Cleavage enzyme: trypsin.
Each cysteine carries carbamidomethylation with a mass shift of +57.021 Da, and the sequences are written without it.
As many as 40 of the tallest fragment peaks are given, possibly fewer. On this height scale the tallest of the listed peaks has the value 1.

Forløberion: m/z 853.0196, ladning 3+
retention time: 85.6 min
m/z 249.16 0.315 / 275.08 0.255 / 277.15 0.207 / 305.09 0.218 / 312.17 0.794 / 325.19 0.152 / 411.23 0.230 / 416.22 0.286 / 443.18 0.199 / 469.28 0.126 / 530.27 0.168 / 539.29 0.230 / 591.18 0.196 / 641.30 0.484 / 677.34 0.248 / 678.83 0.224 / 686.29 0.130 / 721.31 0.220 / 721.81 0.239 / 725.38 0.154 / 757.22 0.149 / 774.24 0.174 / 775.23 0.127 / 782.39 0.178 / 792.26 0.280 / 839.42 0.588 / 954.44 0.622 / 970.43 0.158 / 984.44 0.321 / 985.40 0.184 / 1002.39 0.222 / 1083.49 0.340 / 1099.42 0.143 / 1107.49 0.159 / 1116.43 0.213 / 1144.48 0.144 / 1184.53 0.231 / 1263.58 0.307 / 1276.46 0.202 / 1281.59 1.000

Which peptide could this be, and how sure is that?
SGCNGDSGGPLNCPTEDGGWQVHGV
Reliability: 99%

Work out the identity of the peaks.
| m/z | ion |
|---|---|
| 275.08 | int(CN) |
| 305.09 | b3 |
| 312.17 | y3 |
| 325.19 | int(PLN) |
| 411.23 | y4 |
| 443.18 | int(PTED) |
| 539.29 | y5 |
| 591.18 | b6 |
| 641.30 | y12^2+ |
| 721.31 | y13^2+ |
| 721.81 | y13^2+ M+1 |
| 725.38 | y6 |
| 774.24 | b9-18 |
| 775.23 | b9-17 |
| 782.39 | y7 |
| 792.26 | b9 |
| 839.42 | y8 |
| 954.44 | y9 |
| 1002.39 | b11 |
| 1083.49 | y10 |
| 1099.42 | b12-17 |
| 1116.43 | b12 |
| 1184.53 | y11 |
| 1263.58 | y12-18 |
| 1276.46 | b13 |
| 1281.59 | y12 |

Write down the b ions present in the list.
b3, b6, b9, b11, b12 and b13.

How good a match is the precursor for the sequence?
Theoretical m/z 853.0204; mass error -0.9 ppm.

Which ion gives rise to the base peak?
m/z 1281.59 is identified as y12, representing the last 12 residues (PTEDGGWQVHGV), charge 1+.

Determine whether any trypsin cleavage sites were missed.
None were missed.